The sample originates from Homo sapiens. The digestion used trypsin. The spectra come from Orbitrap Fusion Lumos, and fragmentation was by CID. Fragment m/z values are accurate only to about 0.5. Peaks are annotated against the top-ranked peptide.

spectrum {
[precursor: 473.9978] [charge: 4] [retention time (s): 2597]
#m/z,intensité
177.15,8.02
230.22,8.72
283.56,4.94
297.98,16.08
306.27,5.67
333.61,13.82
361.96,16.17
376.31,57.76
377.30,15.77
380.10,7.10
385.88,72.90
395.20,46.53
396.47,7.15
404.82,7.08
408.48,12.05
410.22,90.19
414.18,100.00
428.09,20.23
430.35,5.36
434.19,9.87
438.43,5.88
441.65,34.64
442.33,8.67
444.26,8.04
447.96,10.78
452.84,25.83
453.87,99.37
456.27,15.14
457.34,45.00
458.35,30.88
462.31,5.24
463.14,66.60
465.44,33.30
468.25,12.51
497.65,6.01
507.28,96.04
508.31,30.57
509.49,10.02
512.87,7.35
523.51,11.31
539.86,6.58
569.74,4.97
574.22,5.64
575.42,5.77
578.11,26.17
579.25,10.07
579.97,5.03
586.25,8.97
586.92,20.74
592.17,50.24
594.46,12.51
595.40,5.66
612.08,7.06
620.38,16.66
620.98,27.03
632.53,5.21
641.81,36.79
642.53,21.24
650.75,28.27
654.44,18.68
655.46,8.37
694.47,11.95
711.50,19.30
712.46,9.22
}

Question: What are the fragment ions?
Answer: 376.31 (y1) | 507.28 (y2) | 654.44 (y3) | 711.50 (y4) | 586.25 (y7^2) | 457.34 (b3) | 594.46 (b4) | 297.98 (b4^2) | 361.96 (b5^2) | 441.65 (b6^2) | 523.51 (b7^2) | 592.17 (b8^2) | 395.20 (b8^3) | 620.38 (b9^2) | 414.18 (b9^3) | 463.14 (b10^3) | 377.30 (y1 13C) | 508.31 (y2 13C) | 595.40 (b4 13C) | 655.46 (y3 13C) | 712.46 (y4 13C)

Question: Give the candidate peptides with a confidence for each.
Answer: [TMT6plex]-GVAHQC[Carbamidomethyl]YHGFMK[TMT6plex]
Confidence: secure

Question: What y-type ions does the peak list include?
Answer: y1, y2, y3, y4 and y7.

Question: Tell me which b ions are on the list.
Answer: b3, b4, b5, b6, b7, b8, b9 and b10.

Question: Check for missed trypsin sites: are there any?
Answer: None.